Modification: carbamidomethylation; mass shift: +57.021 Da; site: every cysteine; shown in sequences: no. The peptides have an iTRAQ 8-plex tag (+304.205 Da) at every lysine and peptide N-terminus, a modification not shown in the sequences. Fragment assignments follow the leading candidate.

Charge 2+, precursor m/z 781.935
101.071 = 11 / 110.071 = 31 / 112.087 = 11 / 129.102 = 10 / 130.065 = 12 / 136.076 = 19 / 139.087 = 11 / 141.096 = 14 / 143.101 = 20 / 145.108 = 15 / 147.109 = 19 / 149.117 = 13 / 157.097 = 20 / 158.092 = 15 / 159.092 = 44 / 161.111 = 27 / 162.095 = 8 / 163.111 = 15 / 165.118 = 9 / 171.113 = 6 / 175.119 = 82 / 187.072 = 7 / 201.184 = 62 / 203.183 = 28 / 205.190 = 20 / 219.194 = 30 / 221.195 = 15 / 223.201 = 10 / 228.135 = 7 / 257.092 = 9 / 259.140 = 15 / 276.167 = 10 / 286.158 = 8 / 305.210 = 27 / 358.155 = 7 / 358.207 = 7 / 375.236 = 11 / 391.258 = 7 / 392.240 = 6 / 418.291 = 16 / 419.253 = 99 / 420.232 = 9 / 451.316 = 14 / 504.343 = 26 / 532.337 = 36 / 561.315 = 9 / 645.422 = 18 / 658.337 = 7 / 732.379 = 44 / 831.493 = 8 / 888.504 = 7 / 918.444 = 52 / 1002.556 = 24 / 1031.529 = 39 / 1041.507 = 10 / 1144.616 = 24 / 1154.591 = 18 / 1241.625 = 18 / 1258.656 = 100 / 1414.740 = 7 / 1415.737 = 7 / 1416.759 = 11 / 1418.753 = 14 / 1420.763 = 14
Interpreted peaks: 175.119 y1, 276.167 y2, 375.236 y3, 561.315 y4, 732.379 y6, 918.444 y8, 1031.529 y9, 1144.616 y10, 419.253 b1, 532.337 b2, 645.422 b3, 831.493 b5, 888.504 b6, 1002.556 b7, 158.092 y1-NH3, 259.140 y2-NH3, 358.207 y3-NH3, 658.337 y5-NH3, 391.258 a1, 504.343 a2, 171.113 int LG, 187.072 int GQ(+0.98), 286.158 int WV, 112.087 imm(R-NH3), 159.092 imm(W)
ID: NLLGQ(+0.98)GNWVTR
Certainty: 0.98
Other candidates: nothing close
Share of listed intensity explained: 47%
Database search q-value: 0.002
From protein: Uncharacterized protein (PHATRDRAFT_49264, B7GA13)
Species: Phaeodactylum tricornutum
Precursor neutral mass: 1561.855 Da
Order not shown by the fragments: G4-Q5

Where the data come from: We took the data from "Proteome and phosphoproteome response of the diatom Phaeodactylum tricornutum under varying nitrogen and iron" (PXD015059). Origin (species): Phaeodactylum tricornutum. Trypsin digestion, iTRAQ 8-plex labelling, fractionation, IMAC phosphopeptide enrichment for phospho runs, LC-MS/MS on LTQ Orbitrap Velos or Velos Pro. Proteins were proteolysed with trypsin. The instrument was LTQ Orbitrap Velos.